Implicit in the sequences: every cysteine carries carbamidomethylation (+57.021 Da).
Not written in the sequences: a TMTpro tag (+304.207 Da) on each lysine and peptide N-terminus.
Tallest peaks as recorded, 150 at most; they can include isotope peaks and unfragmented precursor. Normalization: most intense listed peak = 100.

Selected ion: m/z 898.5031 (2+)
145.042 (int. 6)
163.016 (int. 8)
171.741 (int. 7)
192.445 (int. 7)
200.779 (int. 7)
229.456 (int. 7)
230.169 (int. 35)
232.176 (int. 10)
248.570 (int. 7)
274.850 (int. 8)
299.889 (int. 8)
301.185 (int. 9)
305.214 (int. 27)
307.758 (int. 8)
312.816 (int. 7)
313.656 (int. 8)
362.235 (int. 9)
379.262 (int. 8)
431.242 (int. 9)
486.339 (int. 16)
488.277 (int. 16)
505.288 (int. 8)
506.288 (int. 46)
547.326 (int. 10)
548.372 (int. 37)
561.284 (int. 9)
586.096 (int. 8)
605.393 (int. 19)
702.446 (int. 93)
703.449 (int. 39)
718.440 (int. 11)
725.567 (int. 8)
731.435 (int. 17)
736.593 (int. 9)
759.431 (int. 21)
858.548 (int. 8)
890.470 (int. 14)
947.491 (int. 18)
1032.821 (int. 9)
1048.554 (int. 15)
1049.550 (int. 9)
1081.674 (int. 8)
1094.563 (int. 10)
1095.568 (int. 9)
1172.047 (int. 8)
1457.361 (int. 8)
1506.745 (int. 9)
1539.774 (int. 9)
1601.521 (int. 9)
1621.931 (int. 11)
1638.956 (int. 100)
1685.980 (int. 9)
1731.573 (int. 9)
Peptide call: GQP[Oxidation]GVMGFPGPK
Confidence: fair
Alternative assignments: GQPGVM[Oxidation]GFPGPK (speculative)
Same sequence; the site is what is uncertain.
Ion assignments (first sequence):
- 305.21: cleaved tag
- 362.24: b1+
- 548.37: y2+
- 605.39: y3+
- 702.45: y4+
- 703.45: y4+ isotope
- 731.44: a5+
- 759.43: b5+
- 890.47: b6+
- 947.49: b7+
- 1094.56: b8+
- 1095.57: b8+ isotope

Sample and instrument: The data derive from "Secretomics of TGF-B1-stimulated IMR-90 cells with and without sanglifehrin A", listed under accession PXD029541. Taxonomy: Homo sapiens. The study asks whether the natural product sanglifehrin A, which targets the collagen chaperone cyclophilin B, reduces collagen secretion by activated myofibroblasts. The secreted proteins of TGF-beta1-stimulated IMR-90 lung fibroblasts, with and without sanglifehrin A, were profiled by TMT-labelled quantitative proteomics. Each run holds a fraction of one multiplexed pool. The proteins underwent trypsin digestion.